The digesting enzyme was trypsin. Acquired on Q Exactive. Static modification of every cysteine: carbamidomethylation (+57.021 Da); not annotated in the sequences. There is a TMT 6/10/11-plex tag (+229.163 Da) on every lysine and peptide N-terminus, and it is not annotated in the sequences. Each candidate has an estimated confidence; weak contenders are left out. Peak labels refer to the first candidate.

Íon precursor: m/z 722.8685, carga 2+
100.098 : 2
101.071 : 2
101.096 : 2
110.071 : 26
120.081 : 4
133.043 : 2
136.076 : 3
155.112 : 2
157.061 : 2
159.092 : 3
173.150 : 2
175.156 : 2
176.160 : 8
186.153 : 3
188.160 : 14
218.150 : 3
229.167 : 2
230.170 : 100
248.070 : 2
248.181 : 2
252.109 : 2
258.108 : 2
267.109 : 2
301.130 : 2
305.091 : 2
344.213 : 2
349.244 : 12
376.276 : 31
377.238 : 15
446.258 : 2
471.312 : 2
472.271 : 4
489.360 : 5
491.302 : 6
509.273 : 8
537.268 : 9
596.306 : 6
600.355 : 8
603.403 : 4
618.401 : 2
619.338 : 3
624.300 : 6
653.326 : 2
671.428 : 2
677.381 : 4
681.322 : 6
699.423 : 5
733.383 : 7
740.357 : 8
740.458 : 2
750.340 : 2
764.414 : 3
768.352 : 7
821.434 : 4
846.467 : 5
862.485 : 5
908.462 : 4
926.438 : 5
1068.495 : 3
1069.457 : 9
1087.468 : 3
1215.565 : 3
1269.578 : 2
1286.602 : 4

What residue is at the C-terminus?
Lysine (K)

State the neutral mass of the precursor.
Mass (neutral) 1443.722 Da, computed as (m/z − 1.00728) × 2.

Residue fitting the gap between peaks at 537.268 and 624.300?
Spacing 87.032 -> serine (S), residue mass 87.032.

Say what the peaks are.
230.170 intact tag, 376.276 y1, 377.238 b1, 349.244 a1, 1069.457 b7, 537.268 b2, 509.273 a2, 740.357 a5, 768.352 b5, 681.322 b4, 491.302 y2, 624.300 b3, 596.306 a3, 677.381 y3, 120.081 Imm-F, 821.434 y5, 908.462 y6, 1068.495 y7, 764.414 y4, 159.092 Imm-W, 133.043 Imm-C(cam), 750.340 b5-H2O, 305.091 int CSG, 653.326 a4

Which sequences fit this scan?
FCSGSWDK 0.99